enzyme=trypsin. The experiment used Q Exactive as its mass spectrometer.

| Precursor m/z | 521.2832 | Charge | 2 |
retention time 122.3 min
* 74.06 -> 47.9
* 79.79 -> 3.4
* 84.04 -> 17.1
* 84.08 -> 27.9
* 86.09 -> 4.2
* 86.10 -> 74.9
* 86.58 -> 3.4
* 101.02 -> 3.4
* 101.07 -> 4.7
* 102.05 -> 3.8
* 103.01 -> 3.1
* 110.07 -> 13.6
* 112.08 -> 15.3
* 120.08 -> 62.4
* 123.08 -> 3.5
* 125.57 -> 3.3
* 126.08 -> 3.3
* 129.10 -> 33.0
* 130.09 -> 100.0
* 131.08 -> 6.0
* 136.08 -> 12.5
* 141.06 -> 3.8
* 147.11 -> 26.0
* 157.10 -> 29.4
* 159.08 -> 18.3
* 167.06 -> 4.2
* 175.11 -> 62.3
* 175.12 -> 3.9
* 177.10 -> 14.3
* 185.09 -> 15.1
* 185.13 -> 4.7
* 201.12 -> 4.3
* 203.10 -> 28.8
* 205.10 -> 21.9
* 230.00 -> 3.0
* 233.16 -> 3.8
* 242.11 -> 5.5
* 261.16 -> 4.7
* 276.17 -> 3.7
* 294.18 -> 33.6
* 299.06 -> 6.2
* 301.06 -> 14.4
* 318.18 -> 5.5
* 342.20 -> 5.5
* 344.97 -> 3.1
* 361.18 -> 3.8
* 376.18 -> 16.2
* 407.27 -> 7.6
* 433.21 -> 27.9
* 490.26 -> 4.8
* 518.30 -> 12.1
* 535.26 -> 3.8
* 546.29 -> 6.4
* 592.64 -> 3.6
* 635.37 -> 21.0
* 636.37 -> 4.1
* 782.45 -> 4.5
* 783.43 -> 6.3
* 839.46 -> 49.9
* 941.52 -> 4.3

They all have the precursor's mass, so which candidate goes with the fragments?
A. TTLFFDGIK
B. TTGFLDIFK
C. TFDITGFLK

Best fit: B

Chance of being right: 99%
Peak labels: {"74.06": "a1", "84.08": "Imm-K-NH3", "86.10": "Imm-L/I", "120.08": "Imm-F", "129.10": "y1-H2O", "130.09": "y1-NH3", "131.08": "int TG-CO", "141.06": "int TG-H2O", "147.11": "y1", "159.08": "int TG", "175.11": "a2", "177.10": "int GF-CO", "185.09": "b2-H2O", "203.10": "b2", "205.10": "int GF", "233.16": "int FL-CO", "242.11": "b3-H2O", "261.16": "int FL", "276.17": "y2-H2O", "294.18": "y2", "318.18": "int GFL", "342.20": "int LDI", "376.18": "int FLD", "407.27": "y3", "433.21": "int GFLD", "635.37": "y5", "782.45": "y6", "839.46": "y7"}